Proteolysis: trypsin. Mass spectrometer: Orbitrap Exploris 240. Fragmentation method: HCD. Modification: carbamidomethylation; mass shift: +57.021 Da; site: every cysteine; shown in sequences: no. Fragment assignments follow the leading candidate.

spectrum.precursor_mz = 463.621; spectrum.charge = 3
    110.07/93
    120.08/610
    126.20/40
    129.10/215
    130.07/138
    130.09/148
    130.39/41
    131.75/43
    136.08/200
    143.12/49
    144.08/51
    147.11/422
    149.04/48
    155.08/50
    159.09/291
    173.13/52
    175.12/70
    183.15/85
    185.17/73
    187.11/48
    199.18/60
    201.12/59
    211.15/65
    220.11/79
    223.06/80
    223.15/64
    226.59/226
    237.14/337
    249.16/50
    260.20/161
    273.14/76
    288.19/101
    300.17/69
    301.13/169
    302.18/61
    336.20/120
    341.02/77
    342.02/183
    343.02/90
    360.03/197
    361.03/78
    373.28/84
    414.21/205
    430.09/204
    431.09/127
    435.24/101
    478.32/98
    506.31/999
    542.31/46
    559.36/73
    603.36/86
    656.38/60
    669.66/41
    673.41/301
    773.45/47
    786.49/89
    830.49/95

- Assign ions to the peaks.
  110.07 [immonium H], 129.10 [y1-H2O], 130.09 [y1-NH3], 147.11 [y1], 155.08 [internal GP], 159.09 [immonium W], 237.14 [b2], 260.20 [y2], 273.14 [internal NW-CO], 300.17 [internal WL], 301.13 [internal NW], 302.18 [b6++], 336.20 [b3], 373.28 [y3], 414.21 [internal INW], 478.32 [a5], 506.31 [b5], 559.36 [y4], 603.36 [b6], 656.38 [y5-NH3], 673.41 [y5], 786.49 [y6], 830.49 [b8]

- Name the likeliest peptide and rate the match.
  VHVLGPINWLIK
Confidence: very high, 99%

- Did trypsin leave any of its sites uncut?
  Count: 0.